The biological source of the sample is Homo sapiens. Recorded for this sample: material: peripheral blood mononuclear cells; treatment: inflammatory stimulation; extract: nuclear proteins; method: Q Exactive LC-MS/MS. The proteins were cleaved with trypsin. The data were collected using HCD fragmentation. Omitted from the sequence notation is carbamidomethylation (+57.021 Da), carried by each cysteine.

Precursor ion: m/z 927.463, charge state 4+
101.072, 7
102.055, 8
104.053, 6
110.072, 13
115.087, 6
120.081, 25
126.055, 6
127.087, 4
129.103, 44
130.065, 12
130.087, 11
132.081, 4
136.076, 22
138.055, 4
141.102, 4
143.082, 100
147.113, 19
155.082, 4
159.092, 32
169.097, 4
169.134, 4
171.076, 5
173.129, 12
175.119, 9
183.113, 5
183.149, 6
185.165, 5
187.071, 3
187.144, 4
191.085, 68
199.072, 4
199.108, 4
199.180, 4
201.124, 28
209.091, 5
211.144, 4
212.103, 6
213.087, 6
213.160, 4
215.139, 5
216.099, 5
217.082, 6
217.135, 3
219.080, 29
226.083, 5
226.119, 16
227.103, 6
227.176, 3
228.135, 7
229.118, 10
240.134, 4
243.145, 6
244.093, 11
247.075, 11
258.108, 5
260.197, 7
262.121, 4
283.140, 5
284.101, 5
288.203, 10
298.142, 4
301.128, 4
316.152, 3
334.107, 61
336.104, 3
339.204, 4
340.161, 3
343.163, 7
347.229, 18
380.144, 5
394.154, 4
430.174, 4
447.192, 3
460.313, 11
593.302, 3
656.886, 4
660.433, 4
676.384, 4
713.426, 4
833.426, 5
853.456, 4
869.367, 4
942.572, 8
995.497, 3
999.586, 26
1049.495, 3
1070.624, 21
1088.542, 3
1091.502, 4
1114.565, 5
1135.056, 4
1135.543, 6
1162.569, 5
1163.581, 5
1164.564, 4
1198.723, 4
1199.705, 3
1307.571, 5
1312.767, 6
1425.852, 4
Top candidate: SMDLSEYIIRGDDEEWNEVLNKAGPNASIISLK
Probability: 0.90
Modified residues: none; Molecular formula: C161H256N42O56S; Calculated mass: 3705.8196 Da; Species: Homo sapiens; Precursor neutral mass: 3705.823 Da; Order not shown by the fragments: S1-M2, S5-V19, P25-A27, S28-I29
Peak identities: a2 191.085; b3 334.107; y1-H2O 129.103; immonium W 159.092; b2 219.080; y10 999.586; immonium Y 136.076; y11 1070.624; y1 147.113; y3 347.229; internal AGP 226.119; y1-NH3 130.087; y4 460.313; immonium E 102.055; y9 942.572; y2 260.197; internal NEV 343.163; immonium M 104.053; y13 1312.767; internal SEY 380.144; y31 3+ 1163.581; internal PNA 283.140; y6 660.433; y14 2+ 713.426; internal DLS-H2O 298.142; internal EWN 430.174; y13 2+ 656.886; y14 1425.852; y12 1198.723; b4 447.192; internal AGPN 340.161; internal DLS 316.152